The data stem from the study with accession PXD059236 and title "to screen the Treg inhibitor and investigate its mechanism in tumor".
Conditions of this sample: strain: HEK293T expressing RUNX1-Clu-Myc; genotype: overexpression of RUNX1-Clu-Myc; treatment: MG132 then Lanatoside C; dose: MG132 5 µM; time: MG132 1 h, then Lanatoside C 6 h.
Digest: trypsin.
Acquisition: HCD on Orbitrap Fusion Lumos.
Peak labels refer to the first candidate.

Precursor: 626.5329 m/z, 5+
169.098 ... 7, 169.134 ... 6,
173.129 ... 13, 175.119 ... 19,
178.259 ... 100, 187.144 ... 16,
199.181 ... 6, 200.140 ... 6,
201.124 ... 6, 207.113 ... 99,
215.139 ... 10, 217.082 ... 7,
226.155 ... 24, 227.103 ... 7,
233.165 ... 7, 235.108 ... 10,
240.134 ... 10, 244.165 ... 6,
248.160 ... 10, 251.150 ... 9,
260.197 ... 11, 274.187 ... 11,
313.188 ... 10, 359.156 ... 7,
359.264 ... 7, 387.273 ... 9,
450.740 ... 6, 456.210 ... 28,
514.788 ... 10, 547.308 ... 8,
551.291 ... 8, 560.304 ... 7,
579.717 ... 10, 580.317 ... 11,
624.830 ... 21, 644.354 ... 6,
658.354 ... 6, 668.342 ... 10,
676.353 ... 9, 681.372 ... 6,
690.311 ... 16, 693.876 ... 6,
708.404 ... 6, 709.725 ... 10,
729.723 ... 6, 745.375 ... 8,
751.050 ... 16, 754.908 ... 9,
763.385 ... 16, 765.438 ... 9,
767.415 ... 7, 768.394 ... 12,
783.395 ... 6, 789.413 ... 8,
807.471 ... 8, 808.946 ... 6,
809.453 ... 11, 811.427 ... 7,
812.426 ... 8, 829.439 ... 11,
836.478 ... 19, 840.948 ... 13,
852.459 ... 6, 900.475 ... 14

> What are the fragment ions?
y1 = 175.12, y2 = 274.19, y3 = 387.27, y7 = 829.44, y8 = 900.48, y8++ = 450.74, y9++ = 514.79, y11++ = 624.83, y12++ = 681.37, y13++ = 754.91, y15++ = 840.95, y17+++ = 644.35, y19+++ = 709.73, y25^5 = 560.30, y26^5 = 579.72, b2 = 235.11, b6 = 690.31, b12++ = 668.34, b21+++ = 767.42, y7-CH4SO = 765.44, y7-H2O = 811.43, y8-CH4SO = 836.48, y15-CH4SO++ = 808.95, a2 = 207.11, internal-PSK = 313.19, internal-KDD = 359.16, internal-PKDD = 456.21

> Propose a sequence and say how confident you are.
SFPKDDPSKPVHLTAFLGYKAGM[Oxidation]THIVR
P(correct): 99%
Alternatives: none found